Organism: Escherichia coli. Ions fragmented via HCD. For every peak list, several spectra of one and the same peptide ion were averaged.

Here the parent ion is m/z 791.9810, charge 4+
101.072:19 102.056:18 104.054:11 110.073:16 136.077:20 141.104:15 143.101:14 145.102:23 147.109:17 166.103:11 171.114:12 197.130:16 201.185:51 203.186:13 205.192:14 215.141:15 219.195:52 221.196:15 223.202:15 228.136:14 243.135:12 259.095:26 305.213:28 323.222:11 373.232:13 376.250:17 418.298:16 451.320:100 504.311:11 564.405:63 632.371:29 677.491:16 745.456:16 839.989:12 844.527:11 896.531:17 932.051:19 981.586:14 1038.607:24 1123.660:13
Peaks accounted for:
- immonium Q, 101.072
- immonium E, 102.056
- internal AV, 171.114
- internal LE-28, 215.141
- internal NI, 228.136
- internal LE, 243.135
- intact tag, 305.213
- b1, 376.250
- y1, 451.320
- b2, 504.311
- y2, 564.405
- b3, 632.371
- y3, 677.491
- b4, 745.456
- b10^2, 839.989
- b5, 844.527
- b11^2, 896.531
- b12^2, 932.051
- b13^2, 981.586
- b14^2, 1038.607
- b16^2, 1123.660
Best match: [iTRAQ8plex]-AQQIVDATDK[iTRAQ8plex]LAVNIGLEILK[iTRAQ8plex]
Match confidence: 99%
Elemental formula: C121[13C]21H246N35[15N]3O41; Share of listed intensity explained: 57%; Bond coverage: 14 of 20; From protein: Transaldolase B (talB, P0A870); Taxon: Escherichia coli